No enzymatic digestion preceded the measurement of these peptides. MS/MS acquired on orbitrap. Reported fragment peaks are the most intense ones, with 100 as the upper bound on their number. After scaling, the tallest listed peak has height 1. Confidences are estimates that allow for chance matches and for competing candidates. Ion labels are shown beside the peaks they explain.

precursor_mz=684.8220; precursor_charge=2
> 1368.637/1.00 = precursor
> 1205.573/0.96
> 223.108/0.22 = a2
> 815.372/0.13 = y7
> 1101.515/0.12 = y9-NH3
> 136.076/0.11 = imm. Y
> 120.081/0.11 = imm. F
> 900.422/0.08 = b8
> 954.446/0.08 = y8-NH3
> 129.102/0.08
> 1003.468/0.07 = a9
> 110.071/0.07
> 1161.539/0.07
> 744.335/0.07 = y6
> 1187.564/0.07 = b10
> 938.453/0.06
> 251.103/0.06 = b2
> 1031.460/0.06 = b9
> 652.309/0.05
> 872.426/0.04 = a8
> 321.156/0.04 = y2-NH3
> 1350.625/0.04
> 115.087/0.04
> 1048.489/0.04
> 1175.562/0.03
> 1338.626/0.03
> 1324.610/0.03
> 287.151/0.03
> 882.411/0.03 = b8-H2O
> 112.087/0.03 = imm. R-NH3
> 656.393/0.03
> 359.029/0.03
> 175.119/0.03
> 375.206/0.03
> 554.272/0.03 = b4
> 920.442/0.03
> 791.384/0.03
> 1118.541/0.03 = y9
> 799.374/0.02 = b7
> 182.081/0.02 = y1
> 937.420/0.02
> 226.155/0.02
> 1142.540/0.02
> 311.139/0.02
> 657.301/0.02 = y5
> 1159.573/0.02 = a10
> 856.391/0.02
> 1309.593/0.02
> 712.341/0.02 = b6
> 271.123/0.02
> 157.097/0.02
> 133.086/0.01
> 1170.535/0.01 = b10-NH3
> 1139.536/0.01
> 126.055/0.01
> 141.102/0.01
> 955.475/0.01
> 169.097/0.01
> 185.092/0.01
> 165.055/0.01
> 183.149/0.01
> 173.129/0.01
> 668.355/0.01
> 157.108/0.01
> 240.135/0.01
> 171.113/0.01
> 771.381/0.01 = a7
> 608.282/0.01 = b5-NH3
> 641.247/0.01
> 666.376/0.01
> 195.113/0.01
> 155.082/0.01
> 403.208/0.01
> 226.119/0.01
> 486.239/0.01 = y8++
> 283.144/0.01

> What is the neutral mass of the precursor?
1367.629 Da = 2 × (m/z − 1.00728).

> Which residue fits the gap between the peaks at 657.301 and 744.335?
The gap amounts to 87.034; the matching residue is serine (S) at residue mass 87.032.

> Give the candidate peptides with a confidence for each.
SYFRASSTMRY, probability 0.99

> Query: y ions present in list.
y1, y5, y6, y7, y8 and y9.